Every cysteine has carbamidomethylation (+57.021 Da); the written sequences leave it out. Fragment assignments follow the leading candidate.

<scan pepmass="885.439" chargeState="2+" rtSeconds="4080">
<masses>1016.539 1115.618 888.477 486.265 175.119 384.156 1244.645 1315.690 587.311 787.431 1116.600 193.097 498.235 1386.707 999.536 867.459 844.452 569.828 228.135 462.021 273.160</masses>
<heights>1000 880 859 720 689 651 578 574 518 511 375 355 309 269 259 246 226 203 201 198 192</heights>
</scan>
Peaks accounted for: y1 (175.119); y4 (486.265); y5 (587.311); y7 (787.431); y8 (888.477); y9 (1016.539); y10 (1115.618); y11 (1244.645); y12 (1315.690); y13 (1386.707); b3 (384.156); a2 (193.097); internal-VQ (228.135)
Ranked matches:
- GYYAAEVQTTVTPVDR: secure, 99%
PTMs: none
Calculated monoisotopic mass: 1768.8632 Da
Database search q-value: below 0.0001
Stretches of unproven order: G1-Y3, T10-V11, P13-D15

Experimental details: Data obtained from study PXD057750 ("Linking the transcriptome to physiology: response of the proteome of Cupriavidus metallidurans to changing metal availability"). Species of origin: Cupriavidus metallidurans CH34. The sample: medium: Tris-buffered mineral salt medium with sodium gluconate. The sample was digested using trypsin. Instrument used: Orbitrap Exploris 480. Fragmentation used: HCD.